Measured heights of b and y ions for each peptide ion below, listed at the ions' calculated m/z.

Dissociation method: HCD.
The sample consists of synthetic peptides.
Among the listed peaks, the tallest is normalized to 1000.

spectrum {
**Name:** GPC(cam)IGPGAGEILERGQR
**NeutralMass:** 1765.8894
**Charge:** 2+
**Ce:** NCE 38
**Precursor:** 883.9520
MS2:
(155.081, 190)[b2] (175.119, 333)[y1] (315.112, 1000)[b3] (360.199, 214)[y3] (428.196, 24)[b4] (485.218, 48)[b5] (516.300, 119)[y4] (582.270, 48)[b6] (641.847, 286)[y12++] (645.343, 24)[y5]
(670.357, 286)[y13++] (726.900, 190)[y14++] (806.915, 48)[y15++] (855.441, 95)[y16++] (871.511, 48)[y7] (1057.575, 48)[y9] (1282.686, 119)[y12] (1339.708, 238)[y13]
}

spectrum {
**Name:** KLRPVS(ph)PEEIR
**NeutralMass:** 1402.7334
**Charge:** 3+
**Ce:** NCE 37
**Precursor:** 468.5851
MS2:
(175.119, 650)[y1] (288.203, 1000)[y2] (322.174, 210)[y5++] (398.287, 70)[b3] (417.246, 390)[y3] (546.288, 440)[y4] (638.326, 70)[y10++] (643.341, 600)[y5]
}

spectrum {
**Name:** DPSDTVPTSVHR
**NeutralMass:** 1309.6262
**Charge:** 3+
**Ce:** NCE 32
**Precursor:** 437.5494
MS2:
(156.593, 20)[y2++] (175.119, 230)[y1] (206.127, 20)[y3++] (213.087, 140)[b2] (249.643, 30)[y4++] (300.119, 160)[b3] (300.167, 20)[y5++] (312.178, 180)[y2] (348.693, 540)[y6++] (398.227, 20)[y7++]
(411.246, 120)[y3] (415.146, 90)[b4] (498.278, 560)[y4] (516.194, 200)[b5] (599.326, 520)[y5] (615.262, 100)[b6] (696.379, 1000)[y6] (795.447, 20)[y7] (896.495, 10)[y8]
}

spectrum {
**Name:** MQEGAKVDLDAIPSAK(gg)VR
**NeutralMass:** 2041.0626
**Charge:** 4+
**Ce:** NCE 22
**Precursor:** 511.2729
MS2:
(260.106, 70)[b2] (274.187, 30)[y2] (294.185, 10)[y4++] (386.227, 1000)[y6++] (389.149, 20)[b3] (516.325, 40)[y3] (517.208, 30)[b5] (544.258, 160)[b10++] (579.777, 420)[b11++] (587.362, 60)[y4]
(594.995, 20)[y16+++] (623.324, 10)[b17+++] (636.319, 50)[b12++] (674.394, 90)[y5] (771.447, 340)[y6] (1087.509, 10)[b10] (1158.546, 100)[b11]
}

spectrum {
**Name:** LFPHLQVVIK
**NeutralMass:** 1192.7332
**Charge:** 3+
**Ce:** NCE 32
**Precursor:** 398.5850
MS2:
(147.113, 460)[y1] (260.197, 330)[y2] (261.160, 110)[b2] (359.265, 120)[y3] (418.771, 1000)[y7++] (458.334, 90)[y4] (467.298, 540)[y8++] (495.271, 30)[b4] (540.832, 30)[y9++] (586.392, 180)[y5]
(699.476, 450)[y6] (736.414, 10)[b6] (835.482, 10)[b7] (836.535, 150)[y7]
}